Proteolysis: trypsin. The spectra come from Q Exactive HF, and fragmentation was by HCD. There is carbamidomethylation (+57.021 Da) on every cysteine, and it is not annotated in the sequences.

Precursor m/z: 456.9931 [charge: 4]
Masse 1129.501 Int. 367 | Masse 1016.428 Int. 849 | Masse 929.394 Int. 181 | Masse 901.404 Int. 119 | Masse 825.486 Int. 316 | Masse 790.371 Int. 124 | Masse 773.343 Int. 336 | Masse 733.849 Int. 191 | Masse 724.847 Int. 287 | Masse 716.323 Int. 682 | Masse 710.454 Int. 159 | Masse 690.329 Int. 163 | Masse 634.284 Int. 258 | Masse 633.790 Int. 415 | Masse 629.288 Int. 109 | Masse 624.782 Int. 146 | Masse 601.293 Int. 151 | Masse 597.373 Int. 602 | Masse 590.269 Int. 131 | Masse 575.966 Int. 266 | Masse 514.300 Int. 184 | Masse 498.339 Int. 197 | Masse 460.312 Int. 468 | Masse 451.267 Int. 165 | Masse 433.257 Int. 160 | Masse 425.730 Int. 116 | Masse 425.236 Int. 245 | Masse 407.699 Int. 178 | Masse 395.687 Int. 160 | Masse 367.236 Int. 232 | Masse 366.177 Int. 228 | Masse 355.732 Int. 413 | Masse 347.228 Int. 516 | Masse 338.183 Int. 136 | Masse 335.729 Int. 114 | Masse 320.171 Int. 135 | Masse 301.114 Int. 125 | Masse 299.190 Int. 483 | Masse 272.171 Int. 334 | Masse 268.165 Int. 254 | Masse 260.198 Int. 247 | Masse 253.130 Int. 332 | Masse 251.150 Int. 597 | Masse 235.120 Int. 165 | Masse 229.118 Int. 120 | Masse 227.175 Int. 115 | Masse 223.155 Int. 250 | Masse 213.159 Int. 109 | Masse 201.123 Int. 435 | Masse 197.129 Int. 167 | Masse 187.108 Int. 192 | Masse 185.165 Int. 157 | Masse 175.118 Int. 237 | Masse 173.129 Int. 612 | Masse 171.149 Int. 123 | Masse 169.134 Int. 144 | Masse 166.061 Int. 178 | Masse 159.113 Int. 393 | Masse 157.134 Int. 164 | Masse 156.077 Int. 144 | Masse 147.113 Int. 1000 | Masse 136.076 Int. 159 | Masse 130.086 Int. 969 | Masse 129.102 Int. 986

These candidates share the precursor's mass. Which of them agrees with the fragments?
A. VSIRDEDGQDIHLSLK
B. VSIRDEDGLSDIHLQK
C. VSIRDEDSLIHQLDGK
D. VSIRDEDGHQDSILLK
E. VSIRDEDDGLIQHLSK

Option A: VSIRDEDGQDIHLSLK.

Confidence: 0.99
Fragment assignments: 129.102: y1-18; 130.086: y1-17; 147.113: y1; 159.113: a2; 187.108: b2; 260.198: y2; 299.190: y5^2+; 301.114: int(DGQ); 320.171: int(HLS-18); 338.183: int(HLS); 347.228: y3; 355.732: y6^2+; 366.177: int(DIH); 451.267: int(IHLS); 460.312: y4; 575.966: y15^3+; 597.373: y5; 710.454: y6; 825.486: y7